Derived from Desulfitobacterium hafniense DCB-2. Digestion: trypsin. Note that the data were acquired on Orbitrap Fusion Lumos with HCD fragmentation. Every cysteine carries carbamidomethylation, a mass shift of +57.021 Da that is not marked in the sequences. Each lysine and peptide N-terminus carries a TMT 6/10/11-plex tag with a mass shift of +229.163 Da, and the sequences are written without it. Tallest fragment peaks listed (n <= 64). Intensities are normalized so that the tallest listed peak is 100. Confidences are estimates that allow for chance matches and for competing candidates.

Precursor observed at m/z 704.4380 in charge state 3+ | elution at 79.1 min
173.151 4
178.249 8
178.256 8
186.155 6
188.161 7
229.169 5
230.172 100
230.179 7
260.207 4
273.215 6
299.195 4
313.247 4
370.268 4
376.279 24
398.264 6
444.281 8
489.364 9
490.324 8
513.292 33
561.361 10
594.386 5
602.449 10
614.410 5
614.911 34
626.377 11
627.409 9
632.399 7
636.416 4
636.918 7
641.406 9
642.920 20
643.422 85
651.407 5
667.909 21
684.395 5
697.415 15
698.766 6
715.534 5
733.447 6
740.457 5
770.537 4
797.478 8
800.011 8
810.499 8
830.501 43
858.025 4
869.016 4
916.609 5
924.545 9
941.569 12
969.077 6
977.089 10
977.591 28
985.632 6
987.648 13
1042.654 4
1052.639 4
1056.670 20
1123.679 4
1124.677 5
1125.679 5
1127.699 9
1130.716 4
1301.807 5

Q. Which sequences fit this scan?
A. PADLALNKPTAANK
Posterior probability: 99%
Close rivals: n/a

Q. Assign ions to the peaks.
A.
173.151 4 none
178.249 8 none
178.256 8 none
186.155 6 none
188.161 7 none
229.169 5 none
230.172 100 intact tag
230.179 7 none
260.207 4 none
273.215 6 none
299.195 4 none
313.247 4 none
370.268 4 a(2)
376.279 24 y(1)
398.264 6 b(2)
444.281 8 none
489.364 9 none
490.324 8 y(2)
513.292 33 b(3)
561.361 10 y(3)
594.386 5 y(7)++
602.449 10 none
614.410 5 none
614.911 34 none
626.377 11 b(4)
627.409 9 int(KPTA)
632.399 7 y(4)
636.416 4 none
636.918 7 none
641.406 9 b(8)++
642.920 20 none
643.422 85 none
651.407 5 y(8)++
667.909 21 none
684.395 5 none
697.415 15 b(5)
698.766 6 p-NH3+++
715.534 5 none
733.447 6 y(5)
740.457 5 b(10)++
770.537 4 none
797.478 8 none
800.011 8 y(11)++
810.499 8 b(6)
830.501 43 y(6)
858.025 4 none
869.016 4 none
916.609 5 none
924.545 9 b(7)
941.569 12 none
969.077 6 none
977.089 10 none
977.591 28 none
985.632 6 none
987.648 13 none
1042.654 4 none
1052.639 4 none
1056.670 20 none
1123.679 4 none
1124.677 5 none
1125.679 5 none
1127.699 9 none
1130.716 4 none
1301.807 5 y(8)

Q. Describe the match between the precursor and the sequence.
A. Theoretical m/z = 704.4312, thus error = +9.6 ppm.